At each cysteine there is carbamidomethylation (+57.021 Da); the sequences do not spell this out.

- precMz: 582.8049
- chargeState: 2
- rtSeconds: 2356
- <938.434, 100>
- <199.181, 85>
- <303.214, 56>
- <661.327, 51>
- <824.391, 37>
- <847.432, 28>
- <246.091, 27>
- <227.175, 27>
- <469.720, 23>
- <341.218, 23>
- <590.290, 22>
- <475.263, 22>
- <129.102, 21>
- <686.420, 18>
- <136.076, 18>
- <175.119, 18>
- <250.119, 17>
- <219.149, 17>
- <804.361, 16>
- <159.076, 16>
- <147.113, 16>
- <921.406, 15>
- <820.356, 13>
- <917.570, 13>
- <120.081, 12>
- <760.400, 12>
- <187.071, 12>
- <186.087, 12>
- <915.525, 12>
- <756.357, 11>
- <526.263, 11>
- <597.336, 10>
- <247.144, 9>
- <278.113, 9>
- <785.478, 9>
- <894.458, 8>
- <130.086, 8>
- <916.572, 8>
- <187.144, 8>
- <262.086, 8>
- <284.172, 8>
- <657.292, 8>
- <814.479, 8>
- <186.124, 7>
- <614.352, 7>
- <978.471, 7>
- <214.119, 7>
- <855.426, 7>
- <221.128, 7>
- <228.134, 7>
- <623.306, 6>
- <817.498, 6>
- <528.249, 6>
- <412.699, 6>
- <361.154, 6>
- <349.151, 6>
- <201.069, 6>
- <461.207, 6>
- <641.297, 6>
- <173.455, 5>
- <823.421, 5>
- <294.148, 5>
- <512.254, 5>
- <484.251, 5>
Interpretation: NLSFQAISER - 55%; or FSNEFVRHK with an M+1 precursor - 15%; or something unlisted - 30%
Different peptides fit this precursor.
Observed mass: 1163.595 Da
Peaks accounted for under the best match: 120.081 [F immonium], 175.119 [y1], 228.134 [b2], 590.290 [b5], 661.327 [b6]
Another precursor seems to contribute: DAMSYIEAHK [z=2] - 147.113 [y1], 187.071 [b2], 284.172 [y2], 484.251 [y4], 597.336 [y5], 760.400 [y6], 847.432 [y7], 978.471 [y8]

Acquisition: Species listed for the study: Sulfurospirillum multivorans and Sulfurospirillum cavolei NBRC 109482. Sample details: material: cells; extract: crude extract, short SDS gel cleanup. enzyme=trypsin. How were the spectra acquired? On Orbitrap Fusion, using HCD.